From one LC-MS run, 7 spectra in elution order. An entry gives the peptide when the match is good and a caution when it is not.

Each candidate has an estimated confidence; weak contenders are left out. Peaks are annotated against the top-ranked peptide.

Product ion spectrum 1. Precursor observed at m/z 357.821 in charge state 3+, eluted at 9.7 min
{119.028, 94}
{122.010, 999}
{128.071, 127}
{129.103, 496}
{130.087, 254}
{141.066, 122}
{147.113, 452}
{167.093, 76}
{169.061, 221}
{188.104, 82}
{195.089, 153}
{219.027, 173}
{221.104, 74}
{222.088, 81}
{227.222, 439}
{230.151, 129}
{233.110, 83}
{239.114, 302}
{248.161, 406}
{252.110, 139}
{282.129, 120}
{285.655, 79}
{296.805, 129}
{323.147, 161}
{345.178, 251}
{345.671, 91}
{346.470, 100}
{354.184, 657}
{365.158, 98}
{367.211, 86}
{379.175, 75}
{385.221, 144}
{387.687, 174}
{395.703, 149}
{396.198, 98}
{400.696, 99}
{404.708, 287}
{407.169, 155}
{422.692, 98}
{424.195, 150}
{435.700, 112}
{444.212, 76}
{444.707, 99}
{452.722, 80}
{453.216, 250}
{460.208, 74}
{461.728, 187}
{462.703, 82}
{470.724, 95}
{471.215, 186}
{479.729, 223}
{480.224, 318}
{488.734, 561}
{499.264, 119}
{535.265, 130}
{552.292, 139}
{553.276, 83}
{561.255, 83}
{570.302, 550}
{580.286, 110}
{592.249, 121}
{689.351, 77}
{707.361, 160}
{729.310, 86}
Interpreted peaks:
| m/z | ion |
|---|---|
| 147.113 | y1 +K |
| 248.161 | y2 +T |
| 385.221 | y3 +H |
| 499.264 | y4 +N |
| 570.302 | y5 +A |
| 285.655 | y5^2 |
| 707.361 | y6 +H |
| 354.184 | y6^2 |
| 404.708 | y7^2 +T |
| 461.728 | y8^2 +N |
| 129.103 | y1-18 |
| 130.087 | y1-17 |
| 230.151 | y2-18 |
| 367.211 | y3-18 |
| 552.292 | y5-18 |
| 553.276 | y5-17 |
| 689.351 | y6-18 |
| 345.178 | y6-18^2 |
| 345.671 | y6-17^2 |
| 395.703 | y7-18^2 |
| 396.198 | y7-17^2 |
| 452.722 | y8-18^2 |
| 453.216 | y8-17^2 |
| 122.010 | a1 |
| 221.104 | int. TH-18 |
| 239.114 | int. TH |
| 252.110 | int. NH |
| 323.147 | int. HAN |
| 424.195 | int. NTHA |
| 460.208 | int. HANH |
Suggested sequence: C[+45.9877]NTHANHTK 90%

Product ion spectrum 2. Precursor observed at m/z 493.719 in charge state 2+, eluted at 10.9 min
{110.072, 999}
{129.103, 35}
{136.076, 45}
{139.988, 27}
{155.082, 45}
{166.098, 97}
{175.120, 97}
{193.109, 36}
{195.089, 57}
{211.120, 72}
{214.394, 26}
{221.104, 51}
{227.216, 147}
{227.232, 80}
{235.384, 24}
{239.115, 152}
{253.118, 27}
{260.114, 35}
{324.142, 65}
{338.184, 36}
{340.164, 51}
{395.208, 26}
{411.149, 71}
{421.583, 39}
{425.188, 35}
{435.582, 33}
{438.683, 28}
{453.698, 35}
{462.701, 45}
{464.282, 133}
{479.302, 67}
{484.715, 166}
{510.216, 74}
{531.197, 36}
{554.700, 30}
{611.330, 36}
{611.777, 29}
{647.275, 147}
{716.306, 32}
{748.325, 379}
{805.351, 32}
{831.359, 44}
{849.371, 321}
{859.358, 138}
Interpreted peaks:
| m/z | ion |
|---|---|
| 175.120 | y1 +R |
| 411.149 | y3 +SC[+45.9877] |
| 510.216 | y4 +V |
| 647.275 | y5 +H |
| 324.142 | y5^2 |
| 748.325 | y6 +T |
| 849.371 | y7 +T |
| 425.188 | y7^2 |
| 239.115 | b2 +HT |
| 340.164 | b3 +T |
| 831.359 | y7-18 |
| 221.104 | b2-18 |
| 211.120 | a2 |
| 484.715 | prec-18^2 |
| 338.184 | int. THV |
| 110.072 | imm. H |
Suggested sequence: HTTHVSC[+45.9877]R 90%

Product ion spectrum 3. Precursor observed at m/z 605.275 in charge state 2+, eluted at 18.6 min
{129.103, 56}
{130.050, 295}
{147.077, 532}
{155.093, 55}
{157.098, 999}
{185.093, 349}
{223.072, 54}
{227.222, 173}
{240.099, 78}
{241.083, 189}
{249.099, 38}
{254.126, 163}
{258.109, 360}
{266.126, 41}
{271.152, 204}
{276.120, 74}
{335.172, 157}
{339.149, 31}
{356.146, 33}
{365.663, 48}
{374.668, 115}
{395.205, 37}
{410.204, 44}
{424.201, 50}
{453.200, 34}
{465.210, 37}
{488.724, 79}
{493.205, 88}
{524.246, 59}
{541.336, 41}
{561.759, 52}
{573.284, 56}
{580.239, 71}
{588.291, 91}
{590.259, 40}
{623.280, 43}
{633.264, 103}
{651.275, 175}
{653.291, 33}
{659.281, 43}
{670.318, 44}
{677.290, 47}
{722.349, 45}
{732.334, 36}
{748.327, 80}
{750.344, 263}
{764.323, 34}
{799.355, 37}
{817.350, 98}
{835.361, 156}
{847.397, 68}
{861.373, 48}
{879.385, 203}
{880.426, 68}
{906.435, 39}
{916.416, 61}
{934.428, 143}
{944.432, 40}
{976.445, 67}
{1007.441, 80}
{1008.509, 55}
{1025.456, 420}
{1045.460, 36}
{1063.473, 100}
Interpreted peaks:
| m/z | ion |
|---|---|
| 147.077 | y1 +Q |
| 276.120 | y2 +E |
| 670.318 | y6 |
| 799.355 | y7 +E |
| 1025.456 | y9 +PE |
| 561.759 | y10^2 +P |
| 185.093 | b2 +SP |
| 677.290 | b6 |
| 339.149 | b6^2 |
| 764.323 | b7 +S |
| 835.361 | b8 +A |
| 934.428 | b9 +V |
| 1063.473 | b10 +E |
| 130.050 | y1-17 |
| 258.109 | y2-18 |
| 653.291 | y6-17 |
| 1007.441 | y9-18 |
| 659.281 | b6-18 |
| 817.350 | b8-18 |
| 916.416 | b9-18 |
| 1045.460 | b10-18 |
| 157.098 | a2 |
| 906.435 | a9 |
| 356.146 | int. PEE |
| 395.205 | int. HSAV |
| 453.200 | int. PPEE |
| 493.205 | int. PEEH |
| 580.239 | int. PEEHS |
| 590.259 | int. PPEEH |
| 651.275 | int. PEEHSA |
Suggested sequence: SPPEEHSAVEQ 99%
Modifications: none | Explained intensity: 61% | Cleavages seen: 9 of 10 | Residues whose order the peaks leave open: P3-E4

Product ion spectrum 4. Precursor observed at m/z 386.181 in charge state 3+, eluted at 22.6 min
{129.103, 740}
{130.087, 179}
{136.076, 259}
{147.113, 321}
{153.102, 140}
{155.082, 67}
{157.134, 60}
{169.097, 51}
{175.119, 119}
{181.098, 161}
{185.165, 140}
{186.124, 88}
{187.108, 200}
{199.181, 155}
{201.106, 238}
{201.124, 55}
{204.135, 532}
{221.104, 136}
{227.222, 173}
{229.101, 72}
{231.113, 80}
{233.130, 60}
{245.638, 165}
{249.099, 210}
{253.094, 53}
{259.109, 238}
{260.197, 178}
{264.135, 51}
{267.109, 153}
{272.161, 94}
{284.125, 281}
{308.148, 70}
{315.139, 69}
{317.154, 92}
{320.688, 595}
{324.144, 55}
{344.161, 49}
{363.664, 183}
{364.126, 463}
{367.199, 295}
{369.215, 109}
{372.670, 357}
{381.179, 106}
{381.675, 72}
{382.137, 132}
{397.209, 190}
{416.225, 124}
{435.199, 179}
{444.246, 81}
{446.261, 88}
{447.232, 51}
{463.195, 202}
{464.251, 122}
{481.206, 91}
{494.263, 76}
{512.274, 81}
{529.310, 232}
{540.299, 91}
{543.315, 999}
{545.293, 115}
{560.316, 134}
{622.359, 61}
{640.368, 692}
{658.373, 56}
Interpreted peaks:
| m/z | ion |
|---|---|
| 147.113 | y1 +K |
| 204.135 | y2 +G |
| 367.199 | y3 +Y |
| 464.251 | y4 +P |
| 267.109 | b2 +EH |
| 382.137 | b3 +D |
| 481.206 | b4 +V |
| 129.103 | y1-18 |
| 130.087 | y1-17 |
| 186.124 | y2-18 |
| 187.108 | y2-17 |
| 249.099 | b2-18 |
| 364.126 | b3-18 |
| 463.195 | b4-18 |
| 344.161 | int. T(-h2o)PY |
| 136.076 | imm. Y |
Suggested sequence: EHDVET(-h2o)PYGK 50%; or EHDVE(-h2o)TPYGK 40%
The doubt is over which residue is modified.

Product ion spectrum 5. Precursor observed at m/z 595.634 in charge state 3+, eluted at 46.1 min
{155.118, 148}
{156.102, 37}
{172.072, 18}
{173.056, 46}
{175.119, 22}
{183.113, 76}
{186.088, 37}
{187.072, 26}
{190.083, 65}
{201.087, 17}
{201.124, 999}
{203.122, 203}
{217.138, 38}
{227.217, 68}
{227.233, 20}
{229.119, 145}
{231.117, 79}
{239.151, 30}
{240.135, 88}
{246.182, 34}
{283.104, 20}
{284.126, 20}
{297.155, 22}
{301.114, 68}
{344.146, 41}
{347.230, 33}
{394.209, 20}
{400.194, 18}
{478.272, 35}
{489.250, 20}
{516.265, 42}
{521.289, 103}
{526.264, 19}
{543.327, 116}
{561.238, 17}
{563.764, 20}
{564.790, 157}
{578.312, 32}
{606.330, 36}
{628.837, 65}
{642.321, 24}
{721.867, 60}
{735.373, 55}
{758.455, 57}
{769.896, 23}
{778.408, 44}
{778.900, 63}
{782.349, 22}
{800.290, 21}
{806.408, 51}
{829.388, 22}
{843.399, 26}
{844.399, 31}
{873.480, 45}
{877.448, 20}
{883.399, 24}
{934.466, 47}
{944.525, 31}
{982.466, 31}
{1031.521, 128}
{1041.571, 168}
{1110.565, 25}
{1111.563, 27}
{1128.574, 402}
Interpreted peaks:
| m/z | ion |
|---|---|
| 246.182 | y2 +VK |
| 347.230 | y3 +T |
| 478.272 | y4 +M |
| 606.330 | y5 +Q |
| 735.373 | y6 +E |
| 806.408 | y7 +A |
| 877.448 | y8 +A |
| 934.466 | y9 +G |
| 1031.521 | y10 +P |
| 516.265 | y10^2 |
| 1128.574 | y11 +P |
| 564.790 | y11^2 |
| 628.837 | y12^2 +K |
| 778.900 | y15^2 +N(deam)GQ |
| 229.119 | b2 +DL |
| 344.146 | b3 +N(deam) |
| 1110.565 | y11-18 |
| 201.124 | a2 |
| 173.056 | int. N(deam)G |
| 186.088 | int. GQ |
| 201.087 | int. AE |
| 297.155 | int. PGAA |
| 301.114 | int. N(deam)GQ |
| 394.209 | int. PPGAA |
| 1111.563 | y11-18 M+1 |
Suggested sequence: DLN(deam)GQKPPGAAEQMTVK 90%; or DLNGQ(deam)KPPGAAEQMTVK 5%
The doubt is over which residue is modified.
Modifications: deamidation on N3 | Explained intensity: 58% | Cleavages seen: 13 of 16 | Residues whose order the peaks leave open: D1-L2, G4-Q5, V16-K17

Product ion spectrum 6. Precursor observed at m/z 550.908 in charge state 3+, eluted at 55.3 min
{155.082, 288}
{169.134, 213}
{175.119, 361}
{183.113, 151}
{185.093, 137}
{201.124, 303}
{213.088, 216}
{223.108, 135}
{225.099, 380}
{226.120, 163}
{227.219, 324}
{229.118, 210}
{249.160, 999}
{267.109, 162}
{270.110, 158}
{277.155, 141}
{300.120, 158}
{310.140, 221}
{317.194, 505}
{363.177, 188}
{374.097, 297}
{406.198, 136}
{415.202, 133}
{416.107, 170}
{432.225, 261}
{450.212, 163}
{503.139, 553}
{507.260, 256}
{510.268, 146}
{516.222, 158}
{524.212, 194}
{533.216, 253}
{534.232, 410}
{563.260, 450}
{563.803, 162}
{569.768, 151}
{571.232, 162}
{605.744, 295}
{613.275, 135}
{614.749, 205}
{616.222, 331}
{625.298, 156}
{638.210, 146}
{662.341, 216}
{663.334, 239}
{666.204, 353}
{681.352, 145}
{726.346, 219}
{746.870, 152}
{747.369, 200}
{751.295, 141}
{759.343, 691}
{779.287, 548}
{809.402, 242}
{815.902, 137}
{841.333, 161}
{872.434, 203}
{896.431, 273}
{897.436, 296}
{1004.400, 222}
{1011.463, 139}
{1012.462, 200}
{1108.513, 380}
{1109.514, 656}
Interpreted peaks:
| m/z | ion |
|---|---|
| 310.140 | y2 +YQ |
| 534.232 | y4 +HS |
| 759.343 | y6 +PQ |
| 872.434 | y7 +L |
| 569.768 | y9^2 +HE |
| 277.155 | b2 +LY |
| 779.287 | b6 |
| 516.222 | y4-18 |
| 249.160 | a2 |
| 751.295 | a6 |
| 363.177 | int. PQH |
| 374.097 | int. SC[+45.9877]H |
| 416.107 | int. C[+45.9877]HE |
| 450.212 | int. PQHS |
| 503.139 | int. SC[+45.9877]HE |
| 613.275 | int. PQHSY |
Suggested sequence: LYSC[+45.9877]HELPQHSYQ 80%; or other 20%

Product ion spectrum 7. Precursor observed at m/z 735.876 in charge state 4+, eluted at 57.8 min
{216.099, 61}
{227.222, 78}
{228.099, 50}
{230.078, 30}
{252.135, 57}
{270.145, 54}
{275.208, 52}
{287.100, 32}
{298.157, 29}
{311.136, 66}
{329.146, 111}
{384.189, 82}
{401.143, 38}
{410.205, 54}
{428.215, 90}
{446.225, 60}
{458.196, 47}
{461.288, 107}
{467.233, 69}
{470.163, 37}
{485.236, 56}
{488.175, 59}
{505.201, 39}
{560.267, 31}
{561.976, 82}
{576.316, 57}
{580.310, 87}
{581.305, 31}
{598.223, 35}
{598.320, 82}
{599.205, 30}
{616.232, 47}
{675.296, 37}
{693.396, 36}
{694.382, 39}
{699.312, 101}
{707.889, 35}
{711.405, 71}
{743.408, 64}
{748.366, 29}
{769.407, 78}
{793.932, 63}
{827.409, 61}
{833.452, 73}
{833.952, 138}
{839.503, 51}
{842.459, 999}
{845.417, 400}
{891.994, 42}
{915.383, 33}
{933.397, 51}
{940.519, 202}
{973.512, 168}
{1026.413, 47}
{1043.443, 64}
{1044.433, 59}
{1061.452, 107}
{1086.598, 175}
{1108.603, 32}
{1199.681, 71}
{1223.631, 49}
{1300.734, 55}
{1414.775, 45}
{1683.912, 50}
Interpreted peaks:
| m/z | ion |
|---|---|
| 275.208 | y2 +KK |
| 461.288 | y3 +W |
| 576.316 | y4 +D |
| 748.366 | y6 +GD |
| 845.417 | y7 +P |
| 973.512 | y8 +K |
| 1086.598 | y9 +I |
| 1199.681 | y10 +I |
| 1300.734 | y11 +T |
| 1414.775 | y12 +N |
| 707.889 | y12^2 |
| 743.408 | y13^2 +A |
| 793.932 | y14^2 +T |
| 1683.912 | y15 +P |
| 842.459 | y15^2 |
| 561.976 | y15^3 |
| 891.994 | y16^2 +V |
| 940.519 | y17^2 +P |
| 446.225 | b5 |
| 560.267 | b6 +N |
| 675.296 | b7 +N(deam) |
| 933.397 | b10 +GNS |
| 1061.452 | b11 +Q |
| 827.409 | y7-18 |
| 833.452 | y15-18^2 |
| 833.952 | y15-17^2 |
| 228.099 | b3-18 |
| 329.146 | b4-18 |
| 428.215 | b5-18 |
| 915.383 | b10-18 |
| 1043.443 | b11-18 |
| 1044.433 | b11-17 |
| 216.099 | int. SQ |
| 230.078 | int. NN(deam) |
| 252.135 | int. PTA-18 |
| 270.145 | int. PTA |
| 287.100 | int. NN(deam)G |
| 384.189 | int. PTAN |
| 401.143 | int. NN(deam)GN |
| 485.236 | int. PTANT |
| 580.310 | int. PVPTAN |
| 598.320 | int. PTANTI |
| 699.312 | int. PGDDWK |
Suggested sequence: ASSTVNN(deam)GNSQPVPTANTIIKPGDDWKK 95%
Modifications: deamidation on N7 | Explained intensity: 81% | Cleavages seen: 19 of 27 | Residues whose order the peaks leave open: A1-V5, G8-S10, G23-D24

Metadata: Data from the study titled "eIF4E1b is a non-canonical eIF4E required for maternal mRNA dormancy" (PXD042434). The sample was prepared from Danio rerio. Anti-GFP agarose immunoprecipitation from oocyte or embryo lysates, on-bead tryptic digestion; nanoLC (PepMap C18, 120 min gradient) on Orbitrap Exploris 480 or Orbitrap Eclipse with FAIMS, data-dependent acquisition. Digest: trypsin. How were the ions fragmented? By HCD.